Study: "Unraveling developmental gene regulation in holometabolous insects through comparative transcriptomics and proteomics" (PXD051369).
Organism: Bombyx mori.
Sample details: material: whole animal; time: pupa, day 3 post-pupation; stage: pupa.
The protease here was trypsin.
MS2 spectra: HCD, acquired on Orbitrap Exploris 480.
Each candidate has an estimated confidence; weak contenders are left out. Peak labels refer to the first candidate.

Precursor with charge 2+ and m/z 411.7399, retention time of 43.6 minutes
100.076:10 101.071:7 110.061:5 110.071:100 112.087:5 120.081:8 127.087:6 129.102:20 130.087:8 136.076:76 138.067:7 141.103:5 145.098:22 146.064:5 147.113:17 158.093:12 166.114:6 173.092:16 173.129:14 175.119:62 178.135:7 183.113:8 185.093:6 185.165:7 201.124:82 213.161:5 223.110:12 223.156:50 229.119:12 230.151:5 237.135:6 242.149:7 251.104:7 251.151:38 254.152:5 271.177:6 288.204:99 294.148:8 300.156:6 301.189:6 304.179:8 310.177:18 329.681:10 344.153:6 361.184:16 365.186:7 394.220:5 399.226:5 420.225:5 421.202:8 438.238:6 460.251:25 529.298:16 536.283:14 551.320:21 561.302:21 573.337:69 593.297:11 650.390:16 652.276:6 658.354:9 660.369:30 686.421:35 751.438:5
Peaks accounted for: 147.113: y1 +K, 310.177: y2 +Y, 438.238: y3 +Q, 551.320: y4 +L, 650.390: y5 +V, 751.438: y6 +T, 173.092: b2 +AT, 129.102: y1-18, 130.087: y1-17, 420.225: y3-18, 254.152: b3-18, 658.354: b6-18, 145.098: a2, 101.071: Q immonium, 136.076: Y immonium
Top candidate: ATVLQYK [99%]
Modified residues: none; Formula: C38H63N9O11; Matched intensity: 21%; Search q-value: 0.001; Observed mass: 821.465 Da; Order not shown by the fragments: none